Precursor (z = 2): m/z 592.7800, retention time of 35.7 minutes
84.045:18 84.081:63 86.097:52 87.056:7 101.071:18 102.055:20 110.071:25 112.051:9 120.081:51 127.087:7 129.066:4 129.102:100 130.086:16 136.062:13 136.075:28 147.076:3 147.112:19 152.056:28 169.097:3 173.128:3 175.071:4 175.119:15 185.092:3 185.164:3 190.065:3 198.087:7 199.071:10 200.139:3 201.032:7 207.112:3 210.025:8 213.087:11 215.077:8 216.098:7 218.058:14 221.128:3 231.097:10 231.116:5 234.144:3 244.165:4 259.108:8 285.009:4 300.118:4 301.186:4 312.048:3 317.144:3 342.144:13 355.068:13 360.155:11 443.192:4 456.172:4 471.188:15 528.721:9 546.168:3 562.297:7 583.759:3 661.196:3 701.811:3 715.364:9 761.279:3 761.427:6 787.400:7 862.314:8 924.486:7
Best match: [+43.0058]-GC[+57.0215]YAKNFGPK
Match probability: 99%
Modified residues: carbamylation on the N-terminus and carbamidomethylation on C2
Monoisotopic mass: 1183.5444 Da
Cleavages seen: 6 of 9
Neutral mass: 1183.545 Da
Stretches of unproven order: G1-C2, A4-K5, N6-F7
Identified fragments:
- 129.102: y_1-H2O
- 84.081: K-NH3 immonium
- 120.081: F immonium
- 136.075: Y immonium
- 147.112: y_1
- 130.086: y_1-NH3
- 924.486: y_8
- 562.297: y_5
- 87.056: N immonium
- 761.427: y_7
- 244.165: y_2
- 301.186: y_3

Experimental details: Taxon: Homo sapiens. Protease for the digest: trypsin. Frag. method: HCD.